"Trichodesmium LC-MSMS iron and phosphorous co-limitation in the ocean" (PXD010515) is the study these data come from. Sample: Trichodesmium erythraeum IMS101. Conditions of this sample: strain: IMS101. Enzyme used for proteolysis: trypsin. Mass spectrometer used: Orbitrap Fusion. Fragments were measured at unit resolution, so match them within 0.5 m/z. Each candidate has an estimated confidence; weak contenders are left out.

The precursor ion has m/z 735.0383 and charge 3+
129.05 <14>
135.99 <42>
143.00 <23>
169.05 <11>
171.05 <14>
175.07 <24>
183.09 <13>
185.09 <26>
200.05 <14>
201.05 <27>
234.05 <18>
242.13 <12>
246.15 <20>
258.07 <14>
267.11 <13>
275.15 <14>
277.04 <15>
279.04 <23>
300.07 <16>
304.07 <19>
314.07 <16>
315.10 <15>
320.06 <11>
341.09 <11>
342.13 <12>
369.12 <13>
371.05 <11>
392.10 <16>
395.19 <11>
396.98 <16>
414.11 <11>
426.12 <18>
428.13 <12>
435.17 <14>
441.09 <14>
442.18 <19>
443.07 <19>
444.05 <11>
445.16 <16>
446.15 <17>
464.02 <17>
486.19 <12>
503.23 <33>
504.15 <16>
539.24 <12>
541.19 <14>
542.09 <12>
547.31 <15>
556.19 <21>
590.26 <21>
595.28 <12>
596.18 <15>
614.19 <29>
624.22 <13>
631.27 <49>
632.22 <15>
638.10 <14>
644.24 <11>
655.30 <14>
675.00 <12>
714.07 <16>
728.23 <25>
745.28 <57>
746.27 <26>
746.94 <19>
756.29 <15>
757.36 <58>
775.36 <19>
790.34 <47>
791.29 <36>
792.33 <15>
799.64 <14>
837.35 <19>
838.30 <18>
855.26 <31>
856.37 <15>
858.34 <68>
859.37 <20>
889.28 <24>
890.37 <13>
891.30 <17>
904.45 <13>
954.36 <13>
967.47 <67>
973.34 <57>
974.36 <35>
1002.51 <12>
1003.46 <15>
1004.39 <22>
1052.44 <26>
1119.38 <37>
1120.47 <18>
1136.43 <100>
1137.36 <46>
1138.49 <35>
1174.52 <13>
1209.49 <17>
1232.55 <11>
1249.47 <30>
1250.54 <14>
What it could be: {"EAVLQANEVIYDLNQQEAR": "very strong"}
PTMs: none
Precursor error: +0.6 ppm
Intensity explained: 40%
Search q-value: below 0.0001
Protein match: Protein serine/threonine phosphatase (Tery_0619, Q118L2)
Residues: 552-570
Measured neutral mass: 2202.093 Da
Stretches of unproven order: E1-A2, L4-Q5, A6-E8, Q16-E17
Explained peaks:
- imm(Y), 135.99
- y1, 175.07
- b2, 201.05
- y2, 246.15
- b3, 300.07
- b4-H2O, 395.19
- y4-NH3, 486.19
- y4, 503.23
- b5, 541.19
- y5-NH3, 614.19
- y5, 631.27
- y5 13C, 632.22
- y11^2, 675.00
- y6-NH3, 728.23
- y6, 745.28
- y6 13C, 746.27
- b8-H2O, 837.35
- b8, 855.26
- b8 13C, 856.37
- y7, 858.34
- y7 13C, 859.37
- b9, 954.36
- y8, 973.34
- y8 13C, 974.36
- y9, 1136.43
- y9 13C, 1137.36
- y10, 1249.47
- y10 13C, 1250.54